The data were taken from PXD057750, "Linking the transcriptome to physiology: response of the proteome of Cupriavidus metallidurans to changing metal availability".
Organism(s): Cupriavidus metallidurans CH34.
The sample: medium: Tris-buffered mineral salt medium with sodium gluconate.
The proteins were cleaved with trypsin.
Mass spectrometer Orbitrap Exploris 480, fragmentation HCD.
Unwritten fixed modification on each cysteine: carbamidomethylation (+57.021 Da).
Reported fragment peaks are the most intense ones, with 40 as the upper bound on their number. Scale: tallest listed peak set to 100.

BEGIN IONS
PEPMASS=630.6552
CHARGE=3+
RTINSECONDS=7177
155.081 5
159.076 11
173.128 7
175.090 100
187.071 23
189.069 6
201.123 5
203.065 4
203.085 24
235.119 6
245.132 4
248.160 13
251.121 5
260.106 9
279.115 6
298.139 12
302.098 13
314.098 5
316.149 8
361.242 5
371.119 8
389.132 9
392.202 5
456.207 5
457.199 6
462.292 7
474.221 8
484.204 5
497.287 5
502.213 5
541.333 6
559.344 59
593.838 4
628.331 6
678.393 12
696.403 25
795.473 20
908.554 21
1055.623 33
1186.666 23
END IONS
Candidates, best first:
1. AMGEDSLMFLVHPTLTK 99%
PTMs: none
Molecular formula: C84H136N20O25S2
Calculated mass: 1888.9427 Da
Precursor mass error: +0.6 ppm
Bonds covered: 11 of 16
Observed mass: 1888.944 Da
Order taken from the database: A1-M2, E4-L7, T16-K17
Fragment annotation: a2 at 175.090 | y5 at 559.344 | y9 at 1055.623 | y6 at 696.403 | b2 at 203.085 | y10 at 1186.666 | internal GE at 187.071 | y8 at 908.554 | y7 at 795.473 | internal GED at 302.098 | y2 at 248.160 | y6-H2O at 678.393 | internal DSL-H2O at 298.139 | internal GE-CO at 159.076 | internal GEDS at 389.132 | b3 at 260.106 | internal DSL at 316.149 | internal SL-CO at 173.128 | y4 at 462.292 | internal MF at 279.115 | y5-H2O at 541.333 | internal HP at 235.119 | internal MG at 189.069 | internal SL at 201.123 | y3 at 361.242 | internal LMF at 392.202 | internal FLVH at 497.287 | internal MF-CO at 251.121 | internal DS at 203.065 | y10^2 at 593.838 | internal LM at 245.132